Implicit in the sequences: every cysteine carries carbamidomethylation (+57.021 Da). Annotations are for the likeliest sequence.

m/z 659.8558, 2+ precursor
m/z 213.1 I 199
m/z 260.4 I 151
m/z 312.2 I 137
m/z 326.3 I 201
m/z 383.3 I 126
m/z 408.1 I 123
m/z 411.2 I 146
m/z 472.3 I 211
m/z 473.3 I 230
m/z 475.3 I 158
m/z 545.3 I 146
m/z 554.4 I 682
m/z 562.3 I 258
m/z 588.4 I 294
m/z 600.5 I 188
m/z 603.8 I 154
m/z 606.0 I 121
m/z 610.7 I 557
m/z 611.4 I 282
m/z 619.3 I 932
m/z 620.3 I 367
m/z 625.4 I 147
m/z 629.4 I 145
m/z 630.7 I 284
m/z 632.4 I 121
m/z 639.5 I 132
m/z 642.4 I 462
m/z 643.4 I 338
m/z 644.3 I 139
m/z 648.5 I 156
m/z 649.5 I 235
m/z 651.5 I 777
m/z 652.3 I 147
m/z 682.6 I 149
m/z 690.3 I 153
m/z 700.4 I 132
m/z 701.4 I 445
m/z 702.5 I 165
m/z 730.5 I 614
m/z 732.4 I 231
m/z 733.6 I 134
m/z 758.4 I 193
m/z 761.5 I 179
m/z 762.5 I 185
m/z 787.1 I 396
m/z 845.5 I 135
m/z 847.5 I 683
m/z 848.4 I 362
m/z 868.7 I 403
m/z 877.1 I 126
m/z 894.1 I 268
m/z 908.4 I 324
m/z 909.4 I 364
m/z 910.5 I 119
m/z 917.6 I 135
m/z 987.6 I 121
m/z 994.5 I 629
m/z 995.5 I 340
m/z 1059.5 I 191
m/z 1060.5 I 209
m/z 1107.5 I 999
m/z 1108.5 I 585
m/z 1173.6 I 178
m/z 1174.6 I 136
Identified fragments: 260.4 y2 | 472.3 y4 | 619.3 y5 | 690.3 y6 | 761.5 y7 | 908.4 y8 | 610.7 y11^2+ | 312.2 b3 | 411.2 b4 | 629.4 b6 | 700.4 b7 | 847.5 b8 | 1059.5 b10 | 611.4 b6-H2O | 383.3 a4 | 620.3 y5 M+1 | 848.4 b8 M+1
Possible sequences: {"VPDVFAAFPDLK": "very strong, 99%"}
Formula: C64H95N13O17 | Monoisotopic mass: 1317.6969 Da | Precursor error: +0.1 ppm | Matched intensity: 28% | Bonds covered: 8 of 11 | Observed mass: 1317.697 Da | Order taken from the database: P2-D3, P9-D10, L11-K12

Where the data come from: The specimen is from Magallana gigas. Recorded for this sample: material: gill mitochondria; extract: phosphoprotein-enriched mitochondrial proteins. Digestion of the proteins employed trypsin. Expect fragment mass errors of up to 0.5 m/z.